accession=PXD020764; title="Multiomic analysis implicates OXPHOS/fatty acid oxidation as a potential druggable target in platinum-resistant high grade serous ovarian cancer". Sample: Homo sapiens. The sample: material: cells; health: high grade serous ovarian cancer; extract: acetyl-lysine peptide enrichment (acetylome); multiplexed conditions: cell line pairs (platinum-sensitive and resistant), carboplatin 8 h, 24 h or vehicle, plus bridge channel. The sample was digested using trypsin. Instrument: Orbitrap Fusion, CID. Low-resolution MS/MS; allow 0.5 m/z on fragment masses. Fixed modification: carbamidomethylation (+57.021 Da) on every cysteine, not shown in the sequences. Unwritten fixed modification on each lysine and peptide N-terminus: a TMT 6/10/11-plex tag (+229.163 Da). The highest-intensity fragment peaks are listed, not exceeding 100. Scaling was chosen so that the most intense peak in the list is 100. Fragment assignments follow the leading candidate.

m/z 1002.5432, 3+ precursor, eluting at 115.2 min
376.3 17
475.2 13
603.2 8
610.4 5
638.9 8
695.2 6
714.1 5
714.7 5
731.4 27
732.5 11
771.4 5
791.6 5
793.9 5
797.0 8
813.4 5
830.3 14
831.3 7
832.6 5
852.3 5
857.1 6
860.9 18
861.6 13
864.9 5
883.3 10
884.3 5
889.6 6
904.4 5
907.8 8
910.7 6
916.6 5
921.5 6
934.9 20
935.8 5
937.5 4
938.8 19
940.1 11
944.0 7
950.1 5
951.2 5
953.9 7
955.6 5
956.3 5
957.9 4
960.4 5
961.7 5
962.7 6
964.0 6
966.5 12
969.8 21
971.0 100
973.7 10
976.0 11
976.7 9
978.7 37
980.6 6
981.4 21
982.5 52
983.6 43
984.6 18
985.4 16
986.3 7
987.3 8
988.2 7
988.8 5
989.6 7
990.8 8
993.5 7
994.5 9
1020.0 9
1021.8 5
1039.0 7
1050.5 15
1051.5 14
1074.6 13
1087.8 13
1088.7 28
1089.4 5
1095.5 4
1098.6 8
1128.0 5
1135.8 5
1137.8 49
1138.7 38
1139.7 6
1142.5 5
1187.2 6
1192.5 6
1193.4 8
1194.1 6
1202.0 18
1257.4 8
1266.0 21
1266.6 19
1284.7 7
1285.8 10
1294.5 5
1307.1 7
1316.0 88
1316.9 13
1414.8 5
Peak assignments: [(376.3, "y1 +K"), (475.2, "y2 +V"), (603.2, "y3 +Q"), (731.4, "y4 +Q"), (830.3, "y5 +V"), (993.5, "y6 +Y"), (1050.5, "y7 +G"), (1284.7, "y9 +FS"), (771.4, "y11^2+ +QE"), (813.4, "b5"), (1294.5, "b10"), (797.0, "b13^2+ +LGQ"), (861.6, "b14^2+ +E"), (934.9, "b15^2+ +F"), (978.7, "b16^2+ +S"), (1088.7, "b18^2+ +GY"), (1202.0, "b20^2+ +VQ"), (1266.0, "b21^2+ +Q"), (1316.0, "b22^2+ +V"), (1137.8, "y8 or b19^2+"), (732.5, "y4 isotope"), (831.3, "y5 isotope")]
Candidate: THTQ[Deamidated]DAVPLTLGQEFSGYVQQVK
Conf.: low
Next best: THTQDAVPLTLGQ[Deamidated]EFSGYVQQVK - very low; THTQDAVPLTLGQEFSGYVQQVK at M+1 - very low
Protein match: Fumarate hydratase, mitochondrial (FH, P07954)
Taxon: Homo sapiens
Observed mass: 3004.608 Da